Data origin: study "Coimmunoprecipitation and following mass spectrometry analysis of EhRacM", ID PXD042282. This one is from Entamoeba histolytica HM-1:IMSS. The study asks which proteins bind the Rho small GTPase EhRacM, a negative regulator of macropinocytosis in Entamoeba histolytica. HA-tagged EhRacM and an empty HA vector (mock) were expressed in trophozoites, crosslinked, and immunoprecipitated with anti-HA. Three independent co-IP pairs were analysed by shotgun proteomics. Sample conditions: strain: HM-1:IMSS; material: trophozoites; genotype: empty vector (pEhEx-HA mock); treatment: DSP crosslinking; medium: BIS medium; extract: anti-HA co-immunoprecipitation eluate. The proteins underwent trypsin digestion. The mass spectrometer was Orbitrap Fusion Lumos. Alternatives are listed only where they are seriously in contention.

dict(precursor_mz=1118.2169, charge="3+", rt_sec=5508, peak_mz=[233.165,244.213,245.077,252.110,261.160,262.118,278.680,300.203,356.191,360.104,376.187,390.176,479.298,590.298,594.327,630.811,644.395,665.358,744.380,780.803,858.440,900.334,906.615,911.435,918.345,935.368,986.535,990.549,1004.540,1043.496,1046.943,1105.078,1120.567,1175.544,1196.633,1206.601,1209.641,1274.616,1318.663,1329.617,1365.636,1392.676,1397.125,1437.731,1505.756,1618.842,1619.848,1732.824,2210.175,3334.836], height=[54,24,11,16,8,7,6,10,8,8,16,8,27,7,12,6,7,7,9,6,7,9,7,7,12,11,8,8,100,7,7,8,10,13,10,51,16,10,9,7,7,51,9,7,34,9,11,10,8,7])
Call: FIDEDSNNPISLFNQLLWSDPELADGFKK
Probability correct: 90%
Modified residues: none; Chemical formula: C153H226N36O49; Monoisotopic mass: 3351.6299 Da; Mass error: -0.3 ppm; Source protein: Serine/threonine-protein phosphatase (EHI_004570, C4LYR7); Protein positions: 212-240; Taxon: Entamoeba histolytica
Assigned peaks: y9 (1004.540); a2 (233.165); y12 (1392.676); y11 (1206.601); y13 (1505.756); y4 (479.298); y21 2+ (1209.641); b3 (376.187); b8-NH3 (918.345); y5 (594.327); internal DE (245.077); y14 M+1 (1619.848); b8 (935.368); y13-H2O 2+ (744.380); y14 (1618.842); b2 (261.160); internal FNQ (390.176); internal NQL (356.191); internal DED (360.104); y9-H2O (986.535); internal FN (262.118); y6 (665.358)